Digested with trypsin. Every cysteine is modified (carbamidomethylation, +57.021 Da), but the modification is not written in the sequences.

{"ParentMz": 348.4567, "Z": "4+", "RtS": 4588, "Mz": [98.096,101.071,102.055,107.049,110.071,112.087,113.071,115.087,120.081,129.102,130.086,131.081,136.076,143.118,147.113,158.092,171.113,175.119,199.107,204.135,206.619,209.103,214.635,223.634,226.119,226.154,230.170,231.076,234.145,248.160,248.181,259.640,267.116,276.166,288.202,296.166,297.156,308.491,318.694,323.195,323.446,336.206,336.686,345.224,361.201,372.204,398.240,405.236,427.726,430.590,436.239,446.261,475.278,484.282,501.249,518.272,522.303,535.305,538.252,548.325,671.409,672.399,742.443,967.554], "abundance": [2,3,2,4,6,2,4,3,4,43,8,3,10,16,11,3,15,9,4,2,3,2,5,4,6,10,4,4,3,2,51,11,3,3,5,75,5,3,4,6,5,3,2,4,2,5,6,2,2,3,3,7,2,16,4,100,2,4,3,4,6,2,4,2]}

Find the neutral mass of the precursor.
1389.798 Da, found by subtracting 1.00728 from the m/z and multiplying the difference by 4.

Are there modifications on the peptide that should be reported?
No modification to report.

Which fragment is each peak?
{"y1 +K": 147.113, "y2 +T": 248.160, "y4 +PT": 446.261, "y4 2+": 223.634, "y6 +PK": 671.409, "y6 2+": 336.206, "y7 +A": 742.443, "y9 +PQ": 967.554, "y9 2+": 484.282, "y9 3+": 323.195, "y10 2+ +K": 548.325, "y11 3+ +P": 398.240, "y12 3+ +P": 430.590, "b2 +TP": 199.107, "y1-H2O": 129.102, "y1-NH3": 130.086, "y9-H2O 2+": 475.278, "a2": 171.113, "internal-PQA": 297.156, "internal-PKPQA": 522.303, "immonium Q": 101.071}

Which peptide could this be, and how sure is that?
TPPKPQAPKPTTK
Conf.: 99%
Alternative assignments: none close

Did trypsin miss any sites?
The peptide contains none.

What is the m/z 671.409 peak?
For m/z 671.409, the assignment is y6: the last 6 residues (PKPTTK), charge 1+.